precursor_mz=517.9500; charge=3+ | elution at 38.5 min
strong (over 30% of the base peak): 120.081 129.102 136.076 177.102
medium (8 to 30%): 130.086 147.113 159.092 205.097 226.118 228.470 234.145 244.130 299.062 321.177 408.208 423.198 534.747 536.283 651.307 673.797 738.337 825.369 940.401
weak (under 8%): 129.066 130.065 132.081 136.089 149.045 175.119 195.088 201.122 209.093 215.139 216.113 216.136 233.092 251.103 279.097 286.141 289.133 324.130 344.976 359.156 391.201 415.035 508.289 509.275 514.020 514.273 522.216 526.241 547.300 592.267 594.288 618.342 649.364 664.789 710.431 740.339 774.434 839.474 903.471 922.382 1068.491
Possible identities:
1. HGEVILENIRPM(ox)K - 0.90
Formula: C67H114N20O20S | Precursor error: +2.7 ppm | Matched intensity: 20% | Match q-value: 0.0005 | Protein: Nesprin-2 (SYNE2, Q8WXH0) | Measured neutral mass: 1550.828 Da | Residues the ladder does not order: H1-G2, N8-I9, P11-M12
Identified fragments:
* 129.102 = y1-H2O
* 130.086 = y1-NH3
* 147.113 = y1
* 195.088 = b2
* 324.130 = b3
* 391.201 = y3
* 423.198 = b4
* 508.289 = a5
* 536.283 = b5
* 547.300 = y4
* 649.364 = b6
* 710.431 = y6-CH4SO
* 774.434 = y6
* 839.474 = y7-CH4SO
* 903.471 = y7
Apparently also in the isolation window: GFYDKDSSGWSSSK (3+), giving b2 205.097, y2 234.145, y3 321.177, y4 408.208, y5 594.288, y6 651.307, y7 738.337, y8 825.369, y9 940.401, y10 1068.491

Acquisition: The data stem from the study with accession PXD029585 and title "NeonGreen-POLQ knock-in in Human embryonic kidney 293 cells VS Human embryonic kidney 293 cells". This sample is of Homo sapiens origin. Experimental condition: strain: HEK-293T; material: nuclear extract; extract: mNeonGreen-Trap immunoprecipitation. Protease for the digest: trypsin. Mass spectrometer: Orbitrap Exploris 480. Fragmentation method: HCD.